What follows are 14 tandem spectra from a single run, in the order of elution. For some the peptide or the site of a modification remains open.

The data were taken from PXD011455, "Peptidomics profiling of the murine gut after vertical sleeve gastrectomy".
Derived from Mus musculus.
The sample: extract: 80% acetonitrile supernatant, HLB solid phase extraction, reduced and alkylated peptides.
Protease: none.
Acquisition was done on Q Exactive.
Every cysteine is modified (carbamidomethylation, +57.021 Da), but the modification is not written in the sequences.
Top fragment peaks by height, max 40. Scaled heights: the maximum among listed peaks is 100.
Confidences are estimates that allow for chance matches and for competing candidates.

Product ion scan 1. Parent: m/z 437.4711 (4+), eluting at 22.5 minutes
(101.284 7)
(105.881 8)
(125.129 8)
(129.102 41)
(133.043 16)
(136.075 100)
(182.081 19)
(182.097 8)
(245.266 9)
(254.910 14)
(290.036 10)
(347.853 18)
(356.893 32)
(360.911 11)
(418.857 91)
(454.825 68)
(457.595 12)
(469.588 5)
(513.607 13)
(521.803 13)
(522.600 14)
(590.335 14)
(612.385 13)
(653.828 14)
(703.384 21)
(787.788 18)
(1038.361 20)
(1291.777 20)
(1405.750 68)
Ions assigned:
| m/z | ion |
|---|---|
| 182.08 | y1 |
| 612.39 | b5 |
| 521.80 | b8++ |
| 590.34 | b9++ |
| 1405.75 | b11 |
| 703.38 | b11++ |
| 522.60 | b12+++ |
| 133.04 | immonium C(cam) |
| 136.08 | immonium Y |
Possible identities:
#1 VKLRDHHRHPECY	85%
#2 none of these	15%
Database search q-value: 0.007
Stretches of unproven order: V1-D5, H6-R8, P10-E11

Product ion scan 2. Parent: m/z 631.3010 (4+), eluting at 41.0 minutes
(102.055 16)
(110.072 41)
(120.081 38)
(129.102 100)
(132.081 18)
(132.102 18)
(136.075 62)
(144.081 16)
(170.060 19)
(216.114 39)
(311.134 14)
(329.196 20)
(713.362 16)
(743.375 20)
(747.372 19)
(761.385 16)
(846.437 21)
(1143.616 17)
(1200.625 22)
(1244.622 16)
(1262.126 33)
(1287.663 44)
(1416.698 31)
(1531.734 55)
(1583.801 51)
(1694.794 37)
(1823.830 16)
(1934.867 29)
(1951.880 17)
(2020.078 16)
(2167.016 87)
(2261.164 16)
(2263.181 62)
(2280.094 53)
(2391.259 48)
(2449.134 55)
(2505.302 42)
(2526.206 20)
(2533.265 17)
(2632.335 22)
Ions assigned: nothing assigned
Possible identities: none found

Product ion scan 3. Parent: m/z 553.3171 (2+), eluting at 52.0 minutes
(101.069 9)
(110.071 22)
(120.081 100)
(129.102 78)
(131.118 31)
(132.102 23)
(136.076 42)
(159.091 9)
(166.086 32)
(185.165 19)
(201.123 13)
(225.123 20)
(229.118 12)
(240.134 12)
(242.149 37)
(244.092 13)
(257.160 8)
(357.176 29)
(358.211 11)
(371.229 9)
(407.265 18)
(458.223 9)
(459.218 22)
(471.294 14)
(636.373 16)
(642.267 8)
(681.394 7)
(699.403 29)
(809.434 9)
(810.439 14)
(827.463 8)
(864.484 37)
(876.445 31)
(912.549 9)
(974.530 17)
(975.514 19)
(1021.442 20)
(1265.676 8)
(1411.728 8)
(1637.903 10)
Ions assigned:
| m/z | ion |
|---|---|
| 166.09 | y1 |
| 407.27 | y3 |
| 636.37 | y5 |
| 864.48 | y7 |
| 242.15 | b2 |
| 357.18 | b3 |
| 827.46 | b7 |
| 974.53 | y8-H2O |
| 975.51 | y8-NH3 |
| 225.12 | b2-NH3 |
| 810.44 | b7-NH3 |
| 201.12 | internal-DI-CO |
| 229.12 | internal-DI |
| 244.09 | internal-QD |
| 257.16 | internal-QK |
| 358.21 | internal-TQK |
| 458.22 | internal-QDIT |
| 471.29 | internal-ITQK |
| 101.07 | immonium Q |
| 120.08 | immonium F |
Possible identities:
#1 IQDITQKLF	95%
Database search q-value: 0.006
Stretches of unproven order: I1-Q2, T5-Q6

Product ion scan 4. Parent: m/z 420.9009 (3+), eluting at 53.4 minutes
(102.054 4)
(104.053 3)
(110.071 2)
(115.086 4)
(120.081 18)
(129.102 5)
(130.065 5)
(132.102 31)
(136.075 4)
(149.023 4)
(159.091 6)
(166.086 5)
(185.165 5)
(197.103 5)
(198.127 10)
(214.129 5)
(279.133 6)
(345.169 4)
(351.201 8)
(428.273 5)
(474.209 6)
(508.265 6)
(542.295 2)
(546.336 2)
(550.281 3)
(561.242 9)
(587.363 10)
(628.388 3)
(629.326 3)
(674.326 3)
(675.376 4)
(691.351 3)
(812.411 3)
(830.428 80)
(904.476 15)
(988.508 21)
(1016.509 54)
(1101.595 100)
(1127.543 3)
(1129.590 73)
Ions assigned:
| m/z | ion |
|---|---|
| 132.10 | y1 |
| 587.36 | y4 |
| 214.13 | b2 |
| 345.17 | b3 |
| 474.21 | b4 |
| 561.24 | b5 |
| 674.33 | b6 |
| 830.43 | b7 |
| 1016.51 | b8 |
| 1129.59 | b9 |
| 197.10 | b2-NH3 |
| 812.41 | b7-H2O |
| 988.51 | a8 |
| 1101.60 | a9 |
| 102.05 | immonium E |
| 104.05 | immonium M |
| 159.09 | immonium W |
Possible identities:
#1 GRMESIRWLL	98%
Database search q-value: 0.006
Stretches of unproven order: G1-R2

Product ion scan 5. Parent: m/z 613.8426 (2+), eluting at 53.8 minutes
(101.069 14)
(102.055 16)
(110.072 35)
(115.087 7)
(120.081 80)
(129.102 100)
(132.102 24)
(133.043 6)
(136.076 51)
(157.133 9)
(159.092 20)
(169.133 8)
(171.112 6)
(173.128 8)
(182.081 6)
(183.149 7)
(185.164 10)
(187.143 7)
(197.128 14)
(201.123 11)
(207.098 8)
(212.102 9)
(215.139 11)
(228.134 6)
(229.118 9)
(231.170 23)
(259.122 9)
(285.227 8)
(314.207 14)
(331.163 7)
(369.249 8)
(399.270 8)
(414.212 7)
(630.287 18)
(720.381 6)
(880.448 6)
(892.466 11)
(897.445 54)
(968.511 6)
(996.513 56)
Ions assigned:
| m/z | ion |
|---|---|
| 132.10 | y1 |
| 231.17 | y2 |
| 414.21 | b3 |
| 630.29 | b5 |
| 897.45 | b8 |
| 996.51 | b9 |
| 369.25 | y4-H2O |
| 102.06 | immonium E |
| 110.07 | immonium H |
| 136.08 | immonium Y |
Possible identities:
#1 YIHSEPLGVVL	95%
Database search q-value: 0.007
Stretches of unproven order: Y1-H3, S4-E5, P6-G8

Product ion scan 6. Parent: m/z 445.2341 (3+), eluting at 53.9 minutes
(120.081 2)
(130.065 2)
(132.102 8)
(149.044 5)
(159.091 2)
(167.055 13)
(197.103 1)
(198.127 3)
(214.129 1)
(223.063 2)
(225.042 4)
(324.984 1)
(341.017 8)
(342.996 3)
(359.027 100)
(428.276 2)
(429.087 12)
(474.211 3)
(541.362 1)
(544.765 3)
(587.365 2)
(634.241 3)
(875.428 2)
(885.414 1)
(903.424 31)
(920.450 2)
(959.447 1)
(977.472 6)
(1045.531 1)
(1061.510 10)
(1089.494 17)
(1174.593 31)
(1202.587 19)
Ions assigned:
| m/z | ion |
|---|---|
| 132.10 | y1 |
| 587.37 | y4 |
| 214.13 | b2 |
| 474.21 | b4 |
| 634.24 | b5 |
| 903.42 | b7 |
| 1089.49 | b8 |
| 1202.59 | b9 |
| 197.10 | b2-NH3 |
| 885.41 | b7-H2O |
| 875.43 | a7 |
| 1061.51 | a8 |
| 1174.59 | a9 |
| 159.09 | immonium W |
Possible identities:
#1 GRMECIRWLL	98%
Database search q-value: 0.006
Stretches of unproven order: G1-R2, M3-E4

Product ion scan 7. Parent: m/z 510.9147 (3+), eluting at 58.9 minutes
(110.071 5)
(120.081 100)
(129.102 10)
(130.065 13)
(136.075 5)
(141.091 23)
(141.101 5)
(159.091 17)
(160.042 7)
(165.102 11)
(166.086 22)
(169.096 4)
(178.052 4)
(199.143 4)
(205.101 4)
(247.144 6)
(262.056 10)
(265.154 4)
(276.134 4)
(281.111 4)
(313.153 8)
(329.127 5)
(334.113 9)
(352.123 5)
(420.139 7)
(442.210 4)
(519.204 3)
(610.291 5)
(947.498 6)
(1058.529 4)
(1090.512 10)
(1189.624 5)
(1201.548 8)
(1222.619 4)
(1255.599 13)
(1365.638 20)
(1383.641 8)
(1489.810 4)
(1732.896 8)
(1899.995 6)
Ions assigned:
| m/z | ion |
|---|---|
| 166.09 | y1 |
| 281.11 | y2 |
| 1255.60 | y9 |
| 1383.64 | y10 |
| 276.13 | b2 |
| 1365.64 | b10 |
| 120.08 | immonium F |
| 159.09 | immonium W |
Possible identities:
#1 FQGNRKWFWDF	75%
#2 none of these	25%

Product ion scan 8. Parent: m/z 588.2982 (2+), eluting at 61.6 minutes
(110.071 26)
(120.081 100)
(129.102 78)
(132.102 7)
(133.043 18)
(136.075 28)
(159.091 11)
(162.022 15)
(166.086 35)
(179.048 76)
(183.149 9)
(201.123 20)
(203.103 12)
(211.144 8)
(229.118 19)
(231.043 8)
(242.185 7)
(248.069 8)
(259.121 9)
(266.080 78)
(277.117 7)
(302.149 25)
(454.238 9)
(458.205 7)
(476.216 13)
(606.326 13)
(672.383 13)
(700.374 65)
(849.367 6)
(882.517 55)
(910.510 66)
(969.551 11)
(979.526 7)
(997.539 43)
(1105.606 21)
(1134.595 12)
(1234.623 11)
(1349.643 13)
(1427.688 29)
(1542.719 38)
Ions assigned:
| m/z | ion |
|---|---|
| 179.05 | y1 |
| 266.08 | y2 |
| 476.22 | y4 |
| 454.24 | b4 |
| 700.37 | b6 |
| 910.51 | b8 |
| 997.54 | b9 |
| 248.07 | y2-H2O |
| 458.21 | y4-H2O |
| 979.53 | b9-H2O |
| 672.38 | a6 |
| 882.52 | a8 |
| 969.55 | a9 |
| 183.15 | internal-PL-CO |
| 201.12 | internal-LS |
| 211.14 | internal-PL |
| 120.08 | immonium F |
| 133.04 | immonium C(cam) |
Possible identities:
#1 [Acetyl]-ASPRVFPLSC	90%
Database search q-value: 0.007
Stretches of unproven order: A1-R4, V5-F6, P7-L8

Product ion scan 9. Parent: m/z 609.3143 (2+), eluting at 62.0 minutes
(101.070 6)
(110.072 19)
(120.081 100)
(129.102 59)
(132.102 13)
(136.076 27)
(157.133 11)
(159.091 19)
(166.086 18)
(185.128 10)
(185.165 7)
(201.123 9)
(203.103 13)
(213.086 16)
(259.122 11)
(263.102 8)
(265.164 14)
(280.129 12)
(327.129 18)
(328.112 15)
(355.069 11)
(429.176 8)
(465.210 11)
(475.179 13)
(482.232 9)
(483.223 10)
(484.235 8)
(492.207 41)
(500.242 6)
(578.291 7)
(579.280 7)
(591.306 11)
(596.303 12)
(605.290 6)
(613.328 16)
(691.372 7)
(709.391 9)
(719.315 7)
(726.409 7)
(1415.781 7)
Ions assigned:
| m/z | ion |
|---|---|
| 166.09 | y1 |
| 280.13 | y2 |
| 492.21 | y4 |
| 605.29 | y5 |
| 201.12 | b2 |
| 500.24 | b5 |
| 613.33 | b6 |
| 726.41 | b7 |
| 263.10 | y2-NH3 |
| 475.18 | y4-NH3 |
| 482.23 | b5-H2O |
| 483.22 | b5-NH3 |
| 596.30 | b6-NH3 |
| 709.39 | b7-NH3 |
| 213.09 | internal-PD |
| 327.13 | internal-PDN |
| 101.07 | immonium Q |
| 120.08 | immonium F |
Possible identities:
#1 LSNGQLLPDNF	95%
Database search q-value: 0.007
Stretches of unproven order: L1-S2, N3-Q5, P8-D9

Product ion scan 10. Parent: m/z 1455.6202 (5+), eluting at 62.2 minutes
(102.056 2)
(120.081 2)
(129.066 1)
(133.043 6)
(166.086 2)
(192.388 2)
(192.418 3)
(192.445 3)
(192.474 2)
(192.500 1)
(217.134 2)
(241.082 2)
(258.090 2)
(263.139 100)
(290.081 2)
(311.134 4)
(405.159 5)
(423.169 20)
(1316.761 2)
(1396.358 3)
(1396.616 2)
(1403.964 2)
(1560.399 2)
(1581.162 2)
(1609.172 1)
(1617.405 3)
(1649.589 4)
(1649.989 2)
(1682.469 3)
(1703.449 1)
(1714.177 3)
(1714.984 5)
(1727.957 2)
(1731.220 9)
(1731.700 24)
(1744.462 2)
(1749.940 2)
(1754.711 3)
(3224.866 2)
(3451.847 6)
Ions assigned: nothing assigned
Possible identities: unknown

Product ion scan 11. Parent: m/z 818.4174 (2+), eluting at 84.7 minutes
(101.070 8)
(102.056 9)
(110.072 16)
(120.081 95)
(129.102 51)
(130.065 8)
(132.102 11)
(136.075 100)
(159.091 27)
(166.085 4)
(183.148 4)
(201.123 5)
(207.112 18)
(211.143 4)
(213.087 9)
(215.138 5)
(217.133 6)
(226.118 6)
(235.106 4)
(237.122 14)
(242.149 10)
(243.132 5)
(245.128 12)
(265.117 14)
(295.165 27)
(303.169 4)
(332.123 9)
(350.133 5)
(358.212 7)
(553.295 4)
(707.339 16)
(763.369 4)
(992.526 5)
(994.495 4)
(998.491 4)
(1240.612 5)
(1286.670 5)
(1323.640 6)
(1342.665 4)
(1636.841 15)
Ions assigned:
| m/z | ion |
|---|---|
| 132.10 | y1 |
| 295.17 | y2 |
| 235.11 | b2 |
| 350.13 | b3 |
| 707.34 | b6 |
| 998.49 | b8 |
| 1240.61 | b10 |
| 332.12 | b3-H2O |
| 1323.64 | b11-H2O |
| 207.11 | a2 |
| 213.09 | internal-DP |
| 215.14 | internal-LE-CO |
| 217.13 | internal-PF-CO |
| 237.12 | internal-TY-CO |
| 243.13 | internal-LE |
| 245.13 | internal-PF |
| 265.12 | internal-TY |
| 358.21 | internal-PFL |
| 102.06 | immonium E |
| 120.08 | immonium F |
| 136.08 | immonium Y |
Possible identities:
#1 FSDPFLKYLETYL	95%
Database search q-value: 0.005
Stretches of unproven order: F1-S2, P4-L6, K7-Y8, L9-E10

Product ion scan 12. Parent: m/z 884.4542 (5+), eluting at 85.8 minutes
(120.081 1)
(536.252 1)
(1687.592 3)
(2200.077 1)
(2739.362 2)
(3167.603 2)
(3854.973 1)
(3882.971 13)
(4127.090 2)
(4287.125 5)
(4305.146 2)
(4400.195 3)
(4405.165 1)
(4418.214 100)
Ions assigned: nothing assigned
Possible identities: unidentified

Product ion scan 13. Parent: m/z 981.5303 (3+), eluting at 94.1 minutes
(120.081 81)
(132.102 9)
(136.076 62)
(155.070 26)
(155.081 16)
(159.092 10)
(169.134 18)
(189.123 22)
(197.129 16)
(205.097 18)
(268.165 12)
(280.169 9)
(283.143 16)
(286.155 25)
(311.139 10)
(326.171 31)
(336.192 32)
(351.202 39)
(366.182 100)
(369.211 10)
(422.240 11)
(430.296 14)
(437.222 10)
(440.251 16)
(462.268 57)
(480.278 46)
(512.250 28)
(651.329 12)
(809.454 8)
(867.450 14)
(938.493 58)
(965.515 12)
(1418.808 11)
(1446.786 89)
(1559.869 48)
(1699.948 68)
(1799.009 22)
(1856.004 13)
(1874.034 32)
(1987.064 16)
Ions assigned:
| m/z | ion |
|---|---|
| 132.10 | y1 |
| 189.12 | y2 |
| 336.19 | y3 |
| 1874.03 | b14 |
| 1856.00 | b14-H2O |
| 268.17 | internal-GIP |
| 120.08 | immonium F |
| 136.08 | immonium Y |
| 159.09 | immonium W |
Possible identities:
#1 CIQKWIQQRKLDYLGIPVFYGFGL	55%
#2 none of these	45%

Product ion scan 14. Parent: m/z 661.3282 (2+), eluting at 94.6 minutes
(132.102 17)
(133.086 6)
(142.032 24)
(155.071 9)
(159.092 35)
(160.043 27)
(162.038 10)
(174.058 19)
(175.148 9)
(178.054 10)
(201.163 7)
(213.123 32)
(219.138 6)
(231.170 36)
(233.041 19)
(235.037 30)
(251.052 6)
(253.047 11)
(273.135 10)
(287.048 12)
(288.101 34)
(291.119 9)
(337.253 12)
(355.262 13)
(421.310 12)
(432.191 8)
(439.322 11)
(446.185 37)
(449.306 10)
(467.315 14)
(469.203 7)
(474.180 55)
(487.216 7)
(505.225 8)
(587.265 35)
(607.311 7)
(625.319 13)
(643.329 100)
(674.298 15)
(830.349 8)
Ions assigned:
| m/z | ion |
|---|---|
| 132.10 | y1 |
| 231.17 | y2 |
| 174.06 | b1 |
| 288.10 | b2 |
| 474.18 | b3 |
| 587.27 | b4 |
| 674.30 | b5 |
| 830.35 | b7-H2O |
| 446.19 | a3 |
| 159.09 | immonium W |
Possible identities:
#1 [Acetyl]-MNWLSSSSGVVL	98%
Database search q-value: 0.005
Stretches of unproven order: S6-V10